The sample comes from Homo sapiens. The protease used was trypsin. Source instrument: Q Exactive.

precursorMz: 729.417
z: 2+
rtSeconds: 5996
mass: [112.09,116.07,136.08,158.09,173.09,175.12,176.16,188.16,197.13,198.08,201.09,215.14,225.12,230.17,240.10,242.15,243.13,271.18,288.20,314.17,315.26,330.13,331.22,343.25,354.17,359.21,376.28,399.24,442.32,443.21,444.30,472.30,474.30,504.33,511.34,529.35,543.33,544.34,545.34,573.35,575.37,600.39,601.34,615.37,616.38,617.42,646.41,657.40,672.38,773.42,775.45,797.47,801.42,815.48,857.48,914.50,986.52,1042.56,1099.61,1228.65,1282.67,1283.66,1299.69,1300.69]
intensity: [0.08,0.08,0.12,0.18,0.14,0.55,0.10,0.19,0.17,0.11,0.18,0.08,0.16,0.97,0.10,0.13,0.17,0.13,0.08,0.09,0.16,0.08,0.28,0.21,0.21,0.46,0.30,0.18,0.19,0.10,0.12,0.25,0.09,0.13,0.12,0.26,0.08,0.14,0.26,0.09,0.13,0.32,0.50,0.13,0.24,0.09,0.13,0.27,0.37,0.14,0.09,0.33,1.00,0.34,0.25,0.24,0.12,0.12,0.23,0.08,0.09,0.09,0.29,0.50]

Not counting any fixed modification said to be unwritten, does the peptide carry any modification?
Yes, it bears a TMT 6/10/11-plex tag on the N-terminus.

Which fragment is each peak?
y1 +R at 175.12; y2 +L at 288.20; y5 +IQQ at 657.40; y7 +AE at 857.48; y8 +E at 986.52; y9 +L at 1099.61; b1 +[TMT6plex]-E at 359.21; b2 +L at 472.30; b3 +E at 601.34; b4 +A at 672.38; b5 +E at 801.42; b6 +I at 914.50; b7 +Q at 1042.56; y1-NH3 at 158.09; y2-NH3 at 271.18; y3-NH3 at 399.24; a1 at 331.22; a2 at 444.30; a3 at 573.35; a5 at 773.42; int LEA at 314.17; int EAE at 330.13; int LEAE at 443.21; Imm-R-NH3 at 112.09; intact tag at 230.17

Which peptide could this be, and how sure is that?
[TMT6plex]-ELEAEIQQLR
Conf.: 90%